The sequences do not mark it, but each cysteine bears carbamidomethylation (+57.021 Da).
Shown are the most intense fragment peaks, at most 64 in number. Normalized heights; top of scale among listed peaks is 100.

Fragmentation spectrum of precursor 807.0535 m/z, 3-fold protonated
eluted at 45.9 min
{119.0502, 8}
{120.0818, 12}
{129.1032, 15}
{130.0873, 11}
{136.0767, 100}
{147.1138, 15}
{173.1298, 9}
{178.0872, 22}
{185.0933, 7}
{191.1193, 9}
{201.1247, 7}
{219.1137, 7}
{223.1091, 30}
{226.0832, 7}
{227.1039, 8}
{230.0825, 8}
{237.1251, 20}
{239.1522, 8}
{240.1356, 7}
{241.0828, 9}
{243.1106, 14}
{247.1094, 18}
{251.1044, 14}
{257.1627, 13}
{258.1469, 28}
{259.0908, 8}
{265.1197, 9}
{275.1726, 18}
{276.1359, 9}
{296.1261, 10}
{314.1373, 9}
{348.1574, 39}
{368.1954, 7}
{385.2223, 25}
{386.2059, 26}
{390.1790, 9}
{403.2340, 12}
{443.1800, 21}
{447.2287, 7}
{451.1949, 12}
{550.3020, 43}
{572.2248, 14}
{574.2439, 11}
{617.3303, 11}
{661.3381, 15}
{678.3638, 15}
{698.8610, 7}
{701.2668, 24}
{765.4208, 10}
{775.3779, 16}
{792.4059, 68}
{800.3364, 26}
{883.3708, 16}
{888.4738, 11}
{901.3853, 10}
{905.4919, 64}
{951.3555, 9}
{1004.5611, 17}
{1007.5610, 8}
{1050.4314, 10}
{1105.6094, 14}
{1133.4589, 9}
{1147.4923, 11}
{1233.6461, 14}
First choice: YSPSEEEEVTYTVINQFQQK [99%]
Modifications: none | Elemental formula: C107H159N25O39 | Error: +6.6 ppm | Bond coverage: 13 of 19
Identified fragments: F immonium (120.0818) | y1-18 (129.1032) | y1-17 (130.0873) | Y immonium (136.0767) | y1 (147.1138) | int(VT-28) (173.1298) | int(SP) (185.0933) | int(VT) (201.1247) | a2 (223.1091) | int(TY-28) (237.1251) | int(NQ) (243.1106) | int(TY-18) (247.1094) | b2 (251.1044) | y2-18 (257.1627) | y2-17 (258.1469) | int(TY) (265.1197) | y2 (275.1726) | int(QF) (276.1359) | int(PSE-18) (296.1261) | int(PSE) (314.1373) | b3 (348.1574) | y3-18 (385.2223) | y3-17 (386.2059) | int(NQF) (390.1790) | y3 (403.2340) | int(PSEE) (443.1800) | y4 (550.3020) | int(PSEEE) (572.2248) | y5-17 (661.3381) | y5 (678.3638) | int(PSEEEE) (701.2668) | y6-17 (775.3779) | y6 (792.4059) | y7-17 (888.4738) | y7 (905.4919) | b8 (951.3555) | y8 (1004.5611) | b9 (1050.4314) | y9 (1105.6094) | b10-18 (1133.4589)

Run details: Organism: Homo sapiens. Protein digestion was performed with trypsin. Frag. method: HCD.